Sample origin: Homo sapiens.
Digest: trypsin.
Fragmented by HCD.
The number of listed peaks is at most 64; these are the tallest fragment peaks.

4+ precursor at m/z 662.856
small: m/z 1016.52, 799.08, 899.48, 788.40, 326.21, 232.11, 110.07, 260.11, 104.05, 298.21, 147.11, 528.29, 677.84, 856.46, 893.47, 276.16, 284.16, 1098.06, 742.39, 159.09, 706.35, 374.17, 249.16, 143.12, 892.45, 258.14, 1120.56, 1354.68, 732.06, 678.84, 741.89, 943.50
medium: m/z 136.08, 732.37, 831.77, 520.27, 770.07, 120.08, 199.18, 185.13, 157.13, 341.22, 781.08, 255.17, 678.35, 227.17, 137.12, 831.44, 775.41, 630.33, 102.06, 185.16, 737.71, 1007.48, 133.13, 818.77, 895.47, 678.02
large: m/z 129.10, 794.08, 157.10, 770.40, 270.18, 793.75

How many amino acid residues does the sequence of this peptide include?
22 residues long.

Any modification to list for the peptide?
Yes, namely carbamylation on the N-terminus.

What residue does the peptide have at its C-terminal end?
Lysine (K)

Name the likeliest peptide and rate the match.
(carb)-LLALYNQGHIKPHIDSVWPFEK
Estimated probability: 99%

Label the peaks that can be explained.
imm(E) at 102.06; imm(H) at 110.07; imm(F) at 120.08; a1 at 129.10; imm(Y) at 136.08; y1 at 147.11; b1 at 157.10; int. LA-CO at 157.13; imm(W) at 159.09; int. LA at 185.13; y2-H2O at 258.14; b2 at 270.18; y2 at 276.16; int. LAL at 298.21; b3 at 341.22; int. PFE at 374.17; y4 at 520.27; y11^2+ at 677.84; y17^3+ at 678.02; y17^3+ isotope at 678.35; y5 at 706.35; y18^3+ at 732.37; y12^2+ at 741.89; y19^3+ at 770.07; y19^3+ isotope at 770.40; y6-NH3 at 788.40; y20^3+ at 793.75; y20^3+ isotope at 794.08; y21^3+ at 831.44; y21^3+ isotope at 831.77; y7 at 892.45; y15^2+ at 895.47; y8 at 1007.48; y17^2+ at 1016.52; y18^2+ at 1098.06; y9 at 1120.56; y11 at 1354.68

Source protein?
Synaptic vesicle membrane protein VAT-1 homolog (VAT1, Q99536), residues 345 to 366.